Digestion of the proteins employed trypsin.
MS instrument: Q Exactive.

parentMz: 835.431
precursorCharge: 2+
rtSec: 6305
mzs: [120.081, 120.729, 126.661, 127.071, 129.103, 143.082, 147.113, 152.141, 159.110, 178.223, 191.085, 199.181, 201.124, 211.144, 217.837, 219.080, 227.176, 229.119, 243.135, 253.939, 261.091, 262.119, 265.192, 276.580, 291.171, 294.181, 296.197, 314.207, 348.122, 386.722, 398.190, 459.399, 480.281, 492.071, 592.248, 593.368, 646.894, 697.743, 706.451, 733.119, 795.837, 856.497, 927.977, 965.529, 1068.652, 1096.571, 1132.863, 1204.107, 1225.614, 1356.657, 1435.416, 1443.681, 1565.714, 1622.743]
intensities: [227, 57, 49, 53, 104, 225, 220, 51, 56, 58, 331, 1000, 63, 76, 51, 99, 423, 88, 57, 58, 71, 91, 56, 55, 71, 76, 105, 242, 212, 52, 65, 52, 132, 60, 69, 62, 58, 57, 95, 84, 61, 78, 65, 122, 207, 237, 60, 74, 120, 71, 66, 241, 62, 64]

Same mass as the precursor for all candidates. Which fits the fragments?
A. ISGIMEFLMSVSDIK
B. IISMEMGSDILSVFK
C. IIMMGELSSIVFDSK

The answer is B. b and y ions matched to peaks: 2 for A, 12 for B and 3 for C.

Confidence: secure
Peak assignments: 199.181: a2 | 227.176: b2 | 191.085: int. SM-CO | 314.207: b3 | 1443.681: y13 | 1096.571: y10 | 120.081: immonium F | 147.113: y1 | 348.122: int. SME | 480.281: y4 | 965.529: y9 | 1225.614: y11 | 296.197: b3-H2O | 129.103: y1-H2O | 219.080: int. SM | 706.451: y6 | 229.119: int. DI | 294.181: y2 | 261.091: int. ME | 1356.657: y12 | 201.124: int. IS | 593.368: y5